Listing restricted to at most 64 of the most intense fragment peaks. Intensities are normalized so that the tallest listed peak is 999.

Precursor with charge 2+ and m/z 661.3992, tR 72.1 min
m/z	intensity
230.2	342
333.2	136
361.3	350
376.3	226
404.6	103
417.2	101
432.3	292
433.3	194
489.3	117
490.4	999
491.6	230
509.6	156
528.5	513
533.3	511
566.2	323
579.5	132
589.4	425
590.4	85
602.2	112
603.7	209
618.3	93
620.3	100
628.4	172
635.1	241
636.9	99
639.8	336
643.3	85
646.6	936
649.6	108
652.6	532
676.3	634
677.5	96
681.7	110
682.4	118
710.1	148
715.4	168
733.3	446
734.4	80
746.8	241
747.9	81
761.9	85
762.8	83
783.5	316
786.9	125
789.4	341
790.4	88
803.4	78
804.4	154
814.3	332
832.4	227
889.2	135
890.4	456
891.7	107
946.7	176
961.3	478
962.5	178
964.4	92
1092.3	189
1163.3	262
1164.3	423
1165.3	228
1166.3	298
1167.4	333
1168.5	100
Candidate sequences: {"(tmt)-MATLSVGGK(tmt)": "99%"}
Precursor error: -0.2 ppm
Bonds covered: 7 of 8
Species: Homo sapiens
Observed mass: 1320.784 Da
Order not fixed by the main ion series: none
Peak assignments:
| m/z | ion |
|---|---|
| 333.2 | a1 |
| 361.3 | b1 |
| 376.3 | y1 |
| 432.3 | b2 |
| 490.4 | y3 |
| 533.3 | b3 |
| 589.4 | y4 |
| 590.4 | y4 13C |
| 628.4 | b4-H2O |
| 646.6 | b4 |
| 652.6 | precursor-H2O^2+ |
| 676.3 | y5 |
| 677.5 | y5 13C |
| 715.4 | b5-H2O |
| 733.3 | b5 |
| 734.4 | b5 13C |
| 789.4 | y6 |
| 790.4 | y6 13C |
| 832.4 | b6 |
| 890.4 | y7 |
| 946.7 | b8 |
| 961.3 | y8 |
| 962.5 | y8 13C |

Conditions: Sample: Homo sapiens. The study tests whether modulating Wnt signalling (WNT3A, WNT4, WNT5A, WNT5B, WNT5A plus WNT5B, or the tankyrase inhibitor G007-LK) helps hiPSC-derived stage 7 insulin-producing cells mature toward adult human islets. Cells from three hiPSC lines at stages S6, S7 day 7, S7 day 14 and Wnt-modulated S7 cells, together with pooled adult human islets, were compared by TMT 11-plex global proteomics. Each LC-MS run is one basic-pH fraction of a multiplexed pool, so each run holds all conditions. Conditions of this sample: run type: fraction series; material: hiPSC-derived pancreatic endocrine cells and adult pancreatic islets (mixed in TMT pool); extract: basic pH reversed-phase peptide fraction. The protease used was trypsin. The peptide ions were fragmented by CID; the mass spectrometer was Orbitrap Fusion. Expect fragment mass errors of up to 0.5 m/z.